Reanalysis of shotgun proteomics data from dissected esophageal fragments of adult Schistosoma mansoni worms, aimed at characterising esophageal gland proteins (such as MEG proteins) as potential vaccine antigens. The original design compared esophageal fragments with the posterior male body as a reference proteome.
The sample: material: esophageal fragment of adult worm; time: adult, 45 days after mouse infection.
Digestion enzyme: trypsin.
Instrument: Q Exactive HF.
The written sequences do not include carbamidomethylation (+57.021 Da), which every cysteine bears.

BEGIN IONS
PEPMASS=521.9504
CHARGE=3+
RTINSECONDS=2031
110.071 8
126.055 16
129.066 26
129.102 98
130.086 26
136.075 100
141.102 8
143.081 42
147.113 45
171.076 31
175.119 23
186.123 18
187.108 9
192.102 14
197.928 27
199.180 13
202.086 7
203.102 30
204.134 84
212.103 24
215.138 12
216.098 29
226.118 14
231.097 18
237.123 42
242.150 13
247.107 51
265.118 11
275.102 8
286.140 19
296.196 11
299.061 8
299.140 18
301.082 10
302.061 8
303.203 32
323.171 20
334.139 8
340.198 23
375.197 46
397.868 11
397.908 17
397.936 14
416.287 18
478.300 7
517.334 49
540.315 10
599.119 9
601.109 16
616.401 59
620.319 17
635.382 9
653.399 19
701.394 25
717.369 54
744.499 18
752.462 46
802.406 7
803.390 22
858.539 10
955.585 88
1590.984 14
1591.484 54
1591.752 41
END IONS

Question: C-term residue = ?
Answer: It is lysine (K).

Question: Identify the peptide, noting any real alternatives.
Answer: NTYTEPNKVTLVGK - 0.99

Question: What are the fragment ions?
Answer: 147.113 -> y1; 204.134 -> y2; 303.203 -> y3; 416.287 -> y4; 517.334 -> y5; 616.401 -> y6; 744.499 -> y7; 858.539 -> y8; 955.585 -> y9; 478.300 -> y9 2+; 216.098 -> b2; 129.102 -> y1-H2O; 130.086 -> y1-NH3; 186.123 -> y2-H2O; 187.108 -> y2-NH3; 340.198 -> internal PNK; 540.315 -> internal PNKVT; 653.399 -> internal PNKVTL; 136.075 -> immonium Y

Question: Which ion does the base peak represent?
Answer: m/z 136.075 = immonium Y; the immonium ion of tyrosine.

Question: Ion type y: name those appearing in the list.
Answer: y1, y2, y3, y4, y5, y6, y7, y8 and y9.

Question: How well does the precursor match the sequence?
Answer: The deviation from the calculated m/z of 521.9508 is -0.7 ppm.